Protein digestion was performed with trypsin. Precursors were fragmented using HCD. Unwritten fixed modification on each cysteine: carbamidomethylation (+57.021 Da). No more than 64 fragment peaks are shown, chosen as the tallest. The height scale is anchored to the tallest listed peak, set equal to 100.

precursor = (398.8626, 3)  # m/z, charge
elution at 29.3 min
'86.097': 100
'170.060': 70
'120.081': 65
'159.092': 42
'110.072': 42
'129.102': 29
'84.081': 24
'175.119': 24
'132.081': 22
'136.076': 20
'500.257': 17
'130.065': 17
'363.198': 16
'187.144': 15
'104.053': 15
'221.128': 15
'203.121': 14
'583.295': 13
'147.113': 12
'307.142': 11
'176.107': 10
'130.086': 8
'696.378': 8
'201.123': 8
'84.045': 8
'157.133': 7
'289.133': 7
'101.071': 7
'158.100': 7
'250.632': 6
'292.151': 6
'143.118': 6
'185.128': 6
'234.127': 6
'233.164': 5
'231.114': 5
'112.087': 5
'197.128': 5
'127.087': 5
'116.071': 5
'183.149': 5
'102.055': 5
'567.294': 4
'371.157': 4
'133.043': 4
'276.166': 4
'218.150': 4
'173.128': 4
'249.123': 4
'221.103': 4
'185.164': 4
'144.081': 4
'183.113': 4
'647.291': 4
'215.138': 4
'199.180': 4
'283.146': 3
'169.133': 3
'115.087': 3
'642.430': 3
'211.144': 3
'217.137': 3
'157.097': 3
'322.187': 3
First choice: WFTLM(ox)HSTR
Probability: 65%
Interpreted peaks:
175.119	y1
276.166	y2
363.198	y3
500.257	y4
250.632	y4 2+
647.291	y5
583.295	y5-CH4SO
696.378	y6-CH4SO
187.144	int. TL-CO
197.128	int. TL-H2O
215.138	int. TL
221.128	int. FT-CO
231.114	int. FT-H2O
249.123	int. FT
86.097	immonium L/I
104.053	immonium M
110.072	immonium H
112.087	immonium R-NH3
120.081	immonium F
159.092	immonium W